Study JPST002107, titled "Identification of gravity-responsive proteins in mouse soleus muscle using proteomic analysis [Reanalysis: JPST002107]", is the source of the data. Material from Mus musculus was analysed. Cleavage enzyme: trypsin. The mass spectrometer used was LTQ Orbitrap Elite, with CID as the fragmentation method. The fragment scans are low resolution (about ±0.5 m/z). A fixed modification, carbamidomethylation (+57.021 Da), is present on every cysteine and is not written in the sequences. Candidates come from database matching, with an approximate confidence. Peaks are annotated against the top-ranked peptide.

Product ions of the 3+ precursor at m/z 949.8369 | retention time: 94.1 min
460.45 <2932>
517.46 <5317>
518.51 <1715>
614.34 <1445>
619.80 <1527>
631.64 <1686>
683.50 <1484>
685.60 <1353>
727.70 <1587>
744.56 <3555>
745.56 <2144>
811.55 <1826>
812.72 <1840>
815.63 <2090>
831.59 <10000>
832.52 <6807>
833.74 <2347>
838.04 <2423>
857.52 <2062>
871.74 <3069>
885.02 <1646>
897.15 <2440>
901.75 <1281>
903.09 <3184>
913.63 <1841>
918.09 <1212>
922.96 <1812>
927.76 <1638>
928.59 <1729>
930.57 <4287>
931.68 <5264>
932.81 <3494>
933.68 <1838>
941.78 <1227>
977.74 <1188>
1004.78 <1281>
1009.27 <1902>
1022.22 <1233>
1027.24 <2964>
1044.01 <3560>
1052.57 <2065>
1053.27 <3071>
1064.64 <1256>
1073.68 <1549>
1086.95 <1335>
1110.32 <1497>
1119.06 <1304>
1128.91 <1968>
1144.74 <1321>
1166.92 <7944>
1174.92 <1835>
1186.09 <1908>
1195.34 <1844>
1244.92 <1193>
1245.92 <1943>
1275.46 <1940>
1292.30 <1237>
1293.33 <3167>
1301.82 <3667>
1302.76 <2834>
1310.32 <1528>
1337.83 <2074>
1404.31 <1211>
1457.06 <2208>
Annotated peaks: y4 460.45, y5 517.46, y5 isotope 518.51, y7 744.56, y7 isotope 745.56, y8 831.59, y8 isotope 832.52, b16^2+ 838.04, b8 857.52, y9-NH3 913.63, y9 930.57, y20^2+ 1053.27, b24^2+ 1244.92, b25-H2O^2+ 1292.30, y12 1301.82, y12 isotope 1302.76
Potential peptides:
1. KGTITIQDTGIGMTQEELVSNLGTIAR selected as M+1 (0.65)
2. KGTITIQDTGIGMTQ(+0.98)EELVSNLGTIAR (0.20)